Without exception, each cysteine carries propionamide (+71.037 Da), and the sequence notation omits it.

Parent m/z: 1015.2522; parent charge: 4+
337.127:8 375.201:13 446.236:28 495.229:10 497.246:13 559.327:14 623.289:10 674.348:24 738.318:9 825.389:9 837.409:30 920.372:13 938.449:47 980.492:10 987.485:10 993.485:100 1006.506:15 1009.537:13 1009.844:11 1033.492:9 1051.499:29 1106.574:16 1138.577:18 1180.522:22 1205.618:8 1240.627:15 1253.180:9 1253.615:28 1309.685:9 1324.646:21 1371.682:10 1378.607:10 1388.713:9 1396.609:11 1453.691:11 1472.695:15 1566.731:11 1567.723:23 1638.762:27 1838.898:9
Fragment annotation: {"y_3": 375.201, "y_4": 446.236, "y_5": 559.327, "y_6": 674.348, "y_7": 837.409, "y_8": 938.449, "y_10": 1138.577, "y_11": 1253.615, "y_12": 1324.646, "y_13": 1453.691, "y_14": 1567.723, "y_15": 1638.762, "y_17": 1838.898, "y_38⁴⁺": 993.485, "b_4": 495.229, "b_6": 623.289, "b_7": 738.318, "b_11": 1180.522, "b_13": 1396.609, "b_9-H2O": 920.372, "b_10-CH4SO": 987.485, "b_13-H2O": 1378.607}
Candidate peptides:
1. SFIM(+15.99)GADEALESELGLGELAGLTVANEADSLTYDIANNK (90%)
Chemical formula: C174H277N43O66S | Calculated mass: 4056.9362 Da | Cleavages seen: 19 of 38 | Protein match: Striatin (STRN, O43815) | Organism: Homo sapiens | Neutral mass: 4056.980 Da | Residues whose order the peaks leave open: F2-M4, G5-A6, E8-E11, S12-E13, L14-L22, T23-V24, S30-L31, N37-K39

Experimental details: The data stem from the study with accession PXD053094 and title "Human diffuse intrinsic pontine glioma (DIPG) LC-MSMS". This sample is of Homo sapiens origin. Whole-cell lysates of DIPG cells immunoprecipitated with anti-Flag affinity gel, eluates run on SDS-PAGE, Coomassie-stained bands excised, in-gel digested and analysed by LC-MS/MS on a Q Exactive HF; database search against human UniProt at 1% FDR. The sample: material: anti-Flag immunoprecipitate from whole-cell lysate; extract: Flag affinity pull-down, SDS-PAGE gel bands. The protease used was trypsin. The measurements used Q Exactive HF as the mass spectrometer and HCD for fragmentation.